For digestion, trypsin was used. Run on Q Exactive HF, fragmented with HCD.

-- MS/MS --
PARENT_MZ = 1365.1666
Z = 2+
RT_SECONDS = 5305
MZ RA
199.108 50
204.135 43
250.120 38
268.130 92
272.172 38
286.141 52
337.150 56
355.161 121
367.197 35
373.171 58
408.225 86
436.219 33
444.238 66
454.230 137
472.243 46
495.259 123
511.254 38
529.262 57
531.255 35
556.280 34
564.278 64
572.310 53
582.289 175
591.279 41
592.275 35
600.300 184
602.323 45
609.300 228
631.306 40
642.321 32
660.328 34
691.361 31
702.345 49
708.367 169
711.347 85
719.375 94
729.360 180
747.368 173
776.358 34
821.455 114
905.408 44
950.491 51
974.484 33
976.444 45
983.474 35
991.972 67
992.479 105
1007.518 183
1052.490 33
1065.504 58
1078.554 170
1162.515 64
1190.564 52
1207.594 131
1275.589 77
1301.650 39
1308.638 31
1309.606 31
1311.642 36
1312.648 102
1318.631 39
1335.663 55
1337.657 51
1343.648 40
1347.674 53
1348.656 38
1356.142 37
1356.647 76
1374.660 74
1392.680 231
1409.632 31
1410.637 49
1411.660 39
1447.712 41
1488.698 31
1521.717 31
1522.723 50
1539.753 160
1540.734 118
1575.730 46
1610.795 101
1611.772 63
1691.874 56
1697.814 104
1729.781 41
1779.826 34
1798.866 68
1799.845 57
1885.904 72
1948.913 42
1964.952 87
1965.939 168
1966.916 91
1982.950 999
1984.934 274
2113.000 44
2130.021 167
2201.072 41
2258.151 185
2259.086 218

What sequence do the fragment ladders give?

The precursor has m/z 1365.1666 and charge 2+, which gives a neutral mass of 2728.319 Da.

With water plus a proton (19.018) as the starting point, the y ladder from the C-terminus reads:
y2 204.135: +185.117 = a gap that could be G + K
y4 408.225: +204.090 = a gap that could be F + G
y5 495.259: +87.034 = S
y6 609.300: +114.041 = N
y7 708.367: +99.067 = V
y8 821.455: +113.088 = L/I
y9 950.491: +129.036 = E
y10 1007.518: +57.027 = G
y11 1078.554: +71.036 = A
y12 1207.594: +129.040 = E
y13 1335.663: +128.069 = Q
y14 1392.680: +57.017 = G
y15 1539.753: +147.073 = F
y16 1610.795: +71.042 = A
y17 1697.814: +87.019 = S
y18 1798.866: +101.052 = T
y19 1885.904: +87.038 = S
y20 1982.950: +97.046 = P
y21 2130.021: +147.071 = F
y22 2201.072: +71.051 = A
Step from the last y ion to MH+: 528.25 = an unassigned stretch

b series, read from the N-terminus, starting from a proton (1.007):
b? 286.141: +285.134 = a gap that could be E + R, or V + W
b? 373.171: +87.030 = S
b? 472.243: +99.072 = V
b? 529.262: +57.019 = G
b? 600.300: +71.038 = A
b? 747.368: +147.068 = F
b? 1190.564: +443.196 = an unassigned stretch
b? 1522.723: +332.159 = an unassigned stretch
b? 1779.826: +257.103 = a gap that could be A + W, or E + Q

From these steps alone: <gap 285.134>SVGAFPSTSAFGQEAGELVNS<gap 204.090><gap 185.117>. L stands for leucine or isoleucine, which have the same mass.

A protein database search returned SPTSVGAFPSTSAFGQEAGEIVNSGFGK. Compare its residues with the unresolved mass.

SPT accounts for the 285.134 gap (calc. 285.132).
GF accounts for the 204.090 gap (calc. 204.090).
GK accounts for the 185.117 gap (calc. 185.116).
Total: 2728.298 Da calculated, 2728.319 Da from the precursor.

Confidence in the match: almost certain
Peak assignments: 1982.950 [y20]; 1392.680 [y14]; 609.300 [y6]; 600.300 [b7]; 1007.518 [y10]; 729.360 [b8-18]; 582.289 [b7-18]; 747.368 [b8]; 1078.554 [y11]; 708.367 [y7]; 1965.939 [y20-17]; 2130.021 [y21]; 1539.753 [y15]; 454.230 [b5-18]; 1207.594 [y12]; 495.259 [y5]; 355.161 [b4-18]; 821.455 [y8]; 992.479 [y20^2+ isotope]; 1697.814 [y17]; 1312.648 [y27-18^2+]; 1610.795 [y16]; 719.375 [a8]; 268.130 [b3-18]; 1964.952 [y20-18]; 408.225 [y4]; 1356.647 [p-17^2+]; 1374.660 [y14-18]; 1885.904 [y19]; 1798.866 [y18]; 991.972 [y20^2+]; 1065.504 [y21^2+]; 373.171 [b4]; 529.262 [b6]; 1335.663 [y13]; 572.310 [a7]; 1190.564 [b13]; 286.141 [b3]; 950.491 [y9]; 1337.657 [b14]; 1522.723 [b16]; 199.108 [int. PT]; 472.243 [b5]; 2113.000 [y21-17]; 204.135 [y2]; 2201.072 [y22]; 591.279 [int. PSTSAF]; 1318.631 [y13-17]; 511.254 [b6-18]; 1356.142 [p-18^2+]; 592.275 [y6-17]; 983.474 [y20-17^2+]; 1779.826 [b19]; 1521.717 [y15-18]